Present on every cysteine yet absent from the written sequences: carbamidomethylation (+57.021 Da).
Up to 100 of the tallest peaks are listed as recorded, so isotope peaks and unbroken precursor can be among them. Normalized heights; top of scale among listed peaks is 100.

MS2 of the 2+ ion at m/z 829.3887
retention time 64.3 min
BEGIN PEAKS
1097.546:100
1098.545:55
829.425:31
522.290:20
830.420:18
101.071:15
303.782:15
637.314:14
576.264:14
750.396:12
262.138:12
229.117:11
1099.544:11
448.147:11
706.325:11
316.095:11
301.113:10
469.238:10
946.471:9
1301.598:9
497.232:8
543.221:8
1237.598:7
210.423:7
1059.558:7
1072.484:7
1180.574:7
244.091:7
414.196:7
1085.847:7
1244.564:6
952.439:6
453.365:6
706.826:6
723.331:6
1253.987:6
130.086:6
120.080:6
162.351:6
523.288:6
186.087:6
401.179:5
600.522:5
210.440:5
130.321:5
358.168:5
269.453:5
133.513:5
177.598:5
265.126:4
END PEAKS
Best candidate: IDQGM[+15.9949]PSYLDFLDK
Conf.: 99%
Modified residues: oxidation on M5
Molecular formula: C74H112N16O25S
Backbone bonds with an ion: 8 of 13
Observed mass: 1656.763 Da
Order taken from the database: I1-D2, P6-Y8, F11-L12, D13-K14
Assignments:
Imm-Q: 101.071
Imm-F: 120.080
y1-NH3: 130.086
int(QG): 186.087
b2: 229.117
int(DQ): 244.091
y2: 262.138
int(DQG): 301.113
b4: 414.196
int(DQGM[+15.9949]): 448.147
b5-CH4SO: 497.232
y4: 522.290
b5-H2O: 543.221
int(PSYLD): 576.264
y5: 637.314
y12-H2O^2: 706.325
y12-H2O^2 13C: 706.826
int(PSYLDF): 723.331
y6: 750.396
b10-CH4SO: 1072.484
y9: 1097.546
y9 13C: 1098.545
y9 13C2: 1099.544
y10-CH4SO: 1180.574
y11-CH4SO: 1237.598
y11: 1301.598

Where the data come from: Sample origin: Actinia fragacea. Enzyme: trypsin. Fragmentation was carried out by HCD, with Q Exactive HF as the instrument.